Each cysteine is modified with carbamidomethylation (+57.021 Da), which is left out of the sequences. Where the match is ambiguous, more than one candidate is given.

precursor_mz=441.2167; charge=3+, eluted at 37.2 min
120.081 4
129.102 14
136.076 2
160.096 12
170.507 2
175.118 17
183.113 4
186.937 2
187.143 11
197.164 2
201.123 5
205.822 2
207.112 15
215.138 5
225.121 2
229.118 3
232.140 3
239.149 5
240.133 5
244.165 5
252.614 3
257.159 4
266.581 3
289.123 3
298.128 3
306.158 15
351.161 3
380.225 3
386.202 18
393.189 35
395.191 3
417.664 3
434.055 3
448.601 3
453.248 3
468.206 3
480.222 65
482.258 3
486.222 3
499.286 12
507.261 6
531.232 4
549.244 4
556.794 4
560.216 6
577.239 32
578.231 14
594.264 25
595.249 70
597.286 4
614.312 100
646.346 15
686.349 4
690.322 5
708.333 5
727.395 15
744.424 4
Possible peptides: {"KQELDLN[Deamidated]SSMR": 0.99}
PTMs: deamidation on N7
Chemical formula: C53H92N16O21S
Theoretical neutral mass: 1320.6344 Da
Mass error: -4.6 ppm
Explained intensity: 67%
From protein: Protein PALS1 (PALS1, Q8N3R9)
Position in protein: 76-86
Organism: Homo sapiens
Order not fixed by the main ion series: K1-Q2
What each peak is: [(175.118, "y1"), (306.158, "y2"), (393.189, "y3"), (480.222, "y4"), (595.249, "y5"), (298.128, "y5²⁺"), (708.333, "y6"), (257.159, "b2"), (386.202, "b3"), (499.286, "b4"), (614.312, "b5"), (727.395, "b6"), (577.239, "y5-H2O"), (289.123, "y5-H2O²⁺"), (690.322, "y6-H2O"), (239.149, "b2-H2O"), (240.133, "b2-NH3"), (482.258, "b4-NH3"), (201.123, "int LD-CO"), (229.118, "int LD")]

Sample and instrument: Source species: Homo sapiens. Peptides were generated by digestion with trypsin. For these spectra the fragmentation method was HCD.